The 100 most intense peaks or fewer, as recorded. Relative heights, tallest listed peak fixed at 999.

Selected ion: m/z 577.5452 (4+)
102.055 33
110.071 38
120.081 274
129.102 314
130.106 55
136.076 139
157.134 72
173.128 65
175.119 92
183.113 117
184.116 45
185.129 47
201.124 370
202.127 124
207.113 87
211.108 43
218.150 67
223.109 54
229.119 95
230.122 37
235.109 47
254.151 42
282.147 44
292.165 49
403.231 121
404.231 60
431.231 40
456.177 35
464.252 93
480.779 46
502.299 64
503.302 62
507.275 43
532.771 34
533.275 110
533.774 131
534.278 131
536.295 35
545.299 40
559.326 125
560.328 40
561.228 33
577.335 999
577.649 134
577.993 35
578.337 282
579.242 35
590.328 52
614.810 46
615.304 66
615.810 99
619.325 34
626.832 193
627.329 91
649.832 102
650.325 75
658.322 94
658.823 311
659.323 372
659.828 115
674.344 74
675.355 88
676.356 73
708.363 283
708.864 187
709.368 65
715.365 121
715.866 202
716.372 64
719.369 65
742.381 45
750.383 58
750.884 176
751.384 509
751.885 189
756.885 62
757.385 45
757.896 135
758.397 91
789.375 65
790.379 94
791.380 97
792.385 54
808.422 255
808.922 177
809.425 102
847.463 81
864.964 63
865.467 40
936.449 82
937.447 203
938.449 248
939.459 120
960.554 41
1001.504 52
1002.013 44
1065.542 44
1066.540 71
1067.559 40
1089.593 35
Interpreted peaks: 175.119 -> y1 | 590.328 -> y5 | 719.369 -> y6 | 847.463 -> y7 | 960.554 -> y8 | 480.779 -> y8²⁺ | 1089.593 -> y9 | 545.299 -> y9²⁺ | 626.832 -> y10²⁺ | 708.363 -> y11²⁺ | 757.896 -> y12²⁺ | 808.422 -> y13²⁺ | 864.964 -> y14²⁺ | 1001.504 -> y17²⁺ | 235.109 -> b2 | 579.242 -> b6 | 536.295 -> y9-H2O²⁺ | 561.228 -> b6-H2O | 207.113 -> a2 | 456.177 -> int(YYE) | 102.055 -> immonium E | 120.081 -> immonium F | 136.076 -> immonium Y | 627.329 -> y10²⁺+i | 708.864 -> y11²⁺+i | 709.368 -> y11²⁺+2i | 758.397 -> y12²⁺+i | 808.922 -> y13²⁺+i | 809.425 -> y13²⁺+2i | 865.467 -> y14²⁺+i | 1002.013 -> y17²⁺+i
Shortlist:
- FSAGDTITVYYEIKEGEKTR - 0.99
PTMs: none
Formula: C103H159N25O35
Calculated mass: 2306.1430 Da
Precursor mass error: +3.7 ppm
Share of listed intensity explained: 26%
Backbone bonds with an ion: 13 of 19
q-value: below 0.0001
Taxon: Cellulophaga lytica
Order taken from the database: F1-S2, G4-T6, G16-T19

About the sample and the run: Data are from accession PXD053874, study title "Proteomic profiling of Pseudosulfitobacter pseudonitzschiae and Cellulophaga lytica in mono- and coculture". Species listed for the study: Cellulophaga lytica and Pseudosulfitobacter pseudonitzschiae. The sample: material: cells from agar colonies; medium: RMAR agar (1.2% agar). The protease used was trypsin. The mass spectrometer used was Orbitrap Exploris 480, with HCD as the fragmentation method.